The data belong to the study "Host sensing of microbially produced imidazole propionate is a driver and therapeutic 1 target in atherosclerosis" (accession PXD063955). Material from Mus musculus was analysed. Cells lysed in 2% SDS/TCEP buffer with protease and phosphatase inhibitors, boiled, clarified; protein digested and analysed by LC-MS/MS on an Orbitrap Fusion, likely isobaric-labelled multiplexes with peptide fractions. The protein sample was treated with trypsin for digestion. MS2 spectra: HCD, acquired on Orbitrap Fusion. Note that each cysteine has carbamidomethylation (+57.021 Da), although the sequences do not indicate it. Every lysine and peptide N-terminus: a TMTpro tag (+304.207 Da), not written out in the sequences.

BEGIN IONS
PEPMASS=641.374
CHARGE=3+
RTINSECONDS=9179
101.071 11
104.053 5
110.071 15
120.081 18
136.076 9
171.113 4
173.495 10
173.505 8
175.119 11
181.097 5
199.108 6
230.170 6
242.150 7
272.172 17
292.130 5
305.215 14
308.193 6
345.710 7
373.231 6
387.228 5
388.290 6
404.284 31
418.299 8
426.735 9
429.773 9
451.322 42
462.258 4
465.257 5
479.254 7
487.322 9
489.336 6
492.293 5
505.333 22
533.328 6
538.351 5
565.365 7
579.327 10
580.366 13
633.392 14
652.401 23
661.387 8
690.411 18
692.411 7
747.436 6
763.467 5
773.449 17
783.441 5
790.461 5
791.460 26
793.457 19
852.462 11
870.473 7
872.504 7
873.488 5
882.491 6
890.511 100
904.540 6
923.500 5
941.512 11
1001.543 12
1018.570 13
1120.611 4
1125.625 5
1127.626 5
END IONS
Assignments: 890.51 [y7], 404.28 [b1], 791.46 [b5], 505.33 [b2], 793.46 [y6], 690.41 [b4], 773.45 [b5-H2O], 633.39 [b3], 305.22 [whole tag], 1018.57 [y8], 1001.54 [y8-NH3], 175.12 [y1], 101.07 [Q immonium], 579.33 [y4], 487.32 [b2-H2O], 136.08 [Y immonium], 692.41 [y5], 872.50 [y7-H2O], 242.15 [LQ internal], 904.54 [b6], 199.11 [PT internal], 873.49 [y7-NH3], 292.13 [YQ internal], 181.10 [PT-H2O internal], 763.47 [a5], 171.11 [PT-CO internal]
Proposed peptide: VTQGTLQPTLYQIR - near certain, 99%
Chemical formula: C80[13C]7H145N21[15N]2O25; Explained intensity: 54%; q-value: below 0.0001; Source protein: Protein flightless-1 homolog (Flii, Q9JJ28); Residues: 1049-1062; Species: Mus musculus; Precursor neutral mass: 1921.100 Da
Likely also present: VTFMSAVSSQEK (3+, m/z 641.36): 451.32 [y1], 580.37 [y2], 652.40 [b3], 783.44 [b4], 870.47 [b5], 882.49 [y5], 941.51 [b6]